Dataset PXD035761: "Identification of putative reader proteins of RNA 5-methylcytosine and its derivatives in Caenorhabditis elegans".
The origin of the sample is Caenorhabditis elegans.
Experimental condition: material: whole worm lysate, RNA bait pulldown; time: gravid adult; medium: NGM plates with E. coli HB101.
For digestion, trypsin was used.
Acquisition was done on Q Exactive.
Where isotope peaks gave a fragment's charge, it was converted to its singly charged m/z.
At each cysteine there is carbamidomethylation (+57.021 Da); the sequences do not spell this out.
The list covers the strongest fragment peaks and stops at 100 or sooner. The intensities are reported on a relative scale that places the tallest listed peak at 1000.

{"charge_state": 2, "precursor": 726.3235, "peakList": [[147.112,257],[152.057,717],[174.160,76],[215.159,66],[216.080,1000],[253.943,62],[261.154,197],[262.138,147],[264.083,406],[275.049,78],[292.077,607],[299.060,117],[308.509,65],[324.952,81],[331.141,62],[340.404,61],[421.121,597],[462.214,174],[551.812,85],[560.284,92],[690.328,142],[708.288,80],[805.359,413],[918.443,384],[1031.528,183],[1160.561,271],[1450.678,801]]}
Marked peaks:
- 147.112: y1
- 262.138: y2
- 264.083: a2
- 292.077: b2
- 421.121: b3
- 462.214: y4
- 690.328: y6
- 805.359: y7
- 918.443: y8
- 1031.528: y9
- 1160.561: y10
Peptide call: CMELIDEVAEDK (confidence 0.99)
Mods: only the fixed ones | Elemental formula: C59H98N14O24S2 | Mass error: +0.3 ppm | Share of listed intensity explained: 50% | Protein match: Heat shock protein 90 (hsp-90, Q18688) | Organism: Caenorhabditis elegans